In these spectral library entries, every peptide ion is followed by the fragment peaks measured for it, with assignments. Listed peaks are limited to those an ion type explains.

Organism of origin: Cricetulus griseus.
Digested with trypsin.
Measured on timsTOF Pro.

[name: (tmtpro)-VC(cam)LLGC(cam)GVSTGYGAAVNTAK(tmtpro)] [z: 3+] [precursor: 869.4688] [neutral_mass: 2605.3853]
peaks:
136.077: 72.3 [Imm-Y] / 218.060: 6.2 [int GC(cam)] / 451.321: 17.1 [y1] / 522.356: 42.5 [y2]
564.309: 13.0 [b2] / 623.410: 30.0 [y3] / 677.399: 75.0 [b3] / 719.425: 6.2 [y4-H2O]
737.448: 100.0 [y4] / 790.477: 80.2 [b4] / 819.513: 12.0 [a5] / 836.520: 37.3 [y5]
847.499: 27.2 [b5] / 863.457: 7.7 [precursor-H2O+++] / 907.559: 17.8 [y6] / 978.586: 6.6 [y7]
1007.531: 38.2 [b6] / 1035.616: 35.6 [y8] / 1064.554: 14.3 [b7] / 1163.622: 44.0 [b8]
1250.653: 5.9 [b9] / 1390.707: 25.9 [b11-H2O]
Match probability: 99%

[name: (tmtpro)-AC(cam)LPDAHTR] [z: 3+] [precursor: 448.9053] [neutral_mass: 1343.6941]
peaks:
110.073: 100.0 [Imm-H] / 276.169: 2.5 [y2] / 324.131: 1.2 [int DAH] / 348.256: 4.5 [a1]
376.254: 10.7 [b1] / 395.214: 1.3 [y3-H2O] / 425.176: 3.0 [int DAHT] / 484.263: 7.3 [y4]
508.286: 6.2 [a2] / 536.285: 4.5 [b2] / 599.290: 3.5 [y5] / 621.370: 1.6 [a3]
679.322: 1.2 [y6-NH3] / 696.336: 5.8 [y6]
Match probability: 99%

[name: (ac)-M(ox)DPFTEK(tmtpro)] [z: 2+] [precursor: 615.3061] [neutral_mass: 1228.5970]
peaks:
120.080: 95.7 [Imm-F] / 190.054: 36.7 [b1] / 305.085: 9.1 [b2] / 451.317: 35.4 [y1]
580.359: 55.5 [y2] / 663.396: 9.0 [y3-H2O] / 681.408: 100.0 [y3] / 810.466: 13.4 [y4-H2O]
828.478: 41.6 [y4] / 925.525: 13.3 [y5]
Match probability: 99%